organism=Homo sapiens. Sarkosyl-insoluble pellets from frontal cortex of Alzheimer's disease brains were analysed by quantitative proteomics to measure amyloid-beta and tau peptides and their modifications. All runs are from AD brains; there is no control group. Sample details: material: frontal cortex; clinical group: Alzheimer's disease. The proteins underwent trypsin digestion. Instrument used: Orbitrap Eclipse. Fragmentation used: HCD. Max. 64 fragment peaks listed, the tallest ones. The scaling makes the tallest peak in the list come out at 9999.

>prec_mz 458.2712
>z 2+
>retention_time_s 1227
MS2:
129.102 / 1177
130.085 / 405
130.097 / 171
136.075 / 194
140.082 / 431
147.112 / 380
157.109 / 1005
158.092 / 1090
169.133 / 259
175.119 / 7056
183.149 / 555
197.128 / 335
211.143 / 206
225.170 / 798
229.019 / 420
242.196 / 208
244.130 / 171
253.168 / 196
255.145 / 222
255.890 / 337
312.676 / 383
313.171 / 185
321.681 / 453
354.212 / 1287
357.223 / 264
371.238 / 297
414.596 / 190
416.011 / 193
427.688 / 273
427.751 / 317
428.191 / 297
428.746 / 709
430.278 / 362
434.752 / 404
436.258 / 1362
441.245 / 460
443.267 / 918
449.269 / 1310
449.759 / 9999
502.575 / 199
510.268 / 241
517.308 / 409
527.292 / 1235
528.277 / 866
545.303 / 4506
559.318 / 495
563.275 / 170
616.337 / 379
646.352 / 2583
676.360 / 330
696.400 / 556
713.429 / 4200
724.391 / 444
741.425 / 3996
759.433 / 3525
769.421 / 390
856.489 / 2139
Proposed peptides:
  RLSTSPVR, high, 99%
Mods: none
Precursor mass error: -2.1 ppm
Intensity explained: 76%
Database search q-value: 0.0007
Measured neutral mass: 914.528 Da
Residues the ladder does not order: T4-S5
Assignments: 157.109 -> y1-H2O | 158.092 -> y1-NH3 | 169.133 -> internal PV-CO | 175.119 -> y1 | 197.128 -> internal PV | 242.196 -> a2 | 253.168 -> b2-NH3 | 312.676 -> b6-H2O++ | 313.171 -> b6-NH3++ | 321.681 -> b6++ | 354.212 -> y3-NH3 | 357.223 -> b3 | 371.238 -> y3 | 441.245 -> b4-NH3 | 449.269 -> precursor-H2O++ | 449.759 -> precursor-NH3++ | 517.308 -> a5 | 527.292 -> b5-H2O | 528.277 -> b5-NH3 | 545.303 -> b5 | 559.318 -> y5 | 646.352 -> y6 | 713.429 -> a7 | 724.391 -> b7-NH3 | 741.425 -> b7 | 759.433 -> y7